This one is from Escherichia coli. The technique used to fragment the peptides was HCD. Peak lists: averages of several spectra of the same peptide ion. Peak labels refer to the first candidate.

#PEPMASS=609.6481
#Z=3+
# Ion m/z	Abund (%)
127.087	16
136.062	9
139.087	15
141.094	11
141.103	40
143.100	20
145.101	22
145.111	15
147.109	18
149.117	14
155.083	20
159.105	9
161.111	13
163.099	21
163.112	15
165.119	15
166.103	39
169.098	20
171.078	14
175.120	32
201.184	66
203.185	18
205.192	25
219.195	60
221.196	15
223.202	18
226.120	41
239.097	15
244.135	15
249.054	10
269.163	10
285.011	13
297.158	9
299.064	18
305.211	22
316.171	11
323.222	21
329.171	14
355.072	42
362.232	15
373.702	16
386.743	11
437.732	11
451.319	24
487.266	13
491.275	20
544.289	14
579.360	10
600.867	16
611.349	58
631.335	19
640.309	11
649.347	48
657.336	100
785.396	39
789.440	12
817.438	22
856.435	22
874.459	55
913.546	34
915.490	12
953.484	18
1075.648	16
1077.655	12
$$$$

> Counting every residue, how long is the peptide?
A total of 18 residues.

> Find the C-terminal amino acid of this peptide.
Arginine (R)

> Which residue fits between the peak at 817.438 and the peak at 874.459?
Difference 57.021, in line with glycine (G) (residue mass 57.021).

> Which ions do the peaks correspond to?
175.12 [y1+ +R]; 487.27 [y5+]; 244.14 [y5++]; 544.29 [y6+ +G]; 856.44 [y10+]; 953.48 [y11+ +P]; 362.23 [b1+ +[iTRAQ8plex]-G]; 491.28 [b2+ +E]; 649.35 [b4+ +TG]; 817.44 [b6+ +PA]; 874.46 [b7+ +G]; 631.34 [b4-H2O+]; 789.44 [a6+]; 226.12 [internal-GPA]; 305.21 [whole tag]

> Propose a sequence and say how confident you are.
* [iTRAQ8plex]-GETGPAGPSGAPGPAGSR: 99%

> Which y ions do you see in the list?
y1, y5, y6, y10 and y11.

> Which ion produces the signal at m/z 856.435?
What appears at m/z 856.435 is y10+, namely the last 10 residues (SGAPGPAGSR), charge 1+.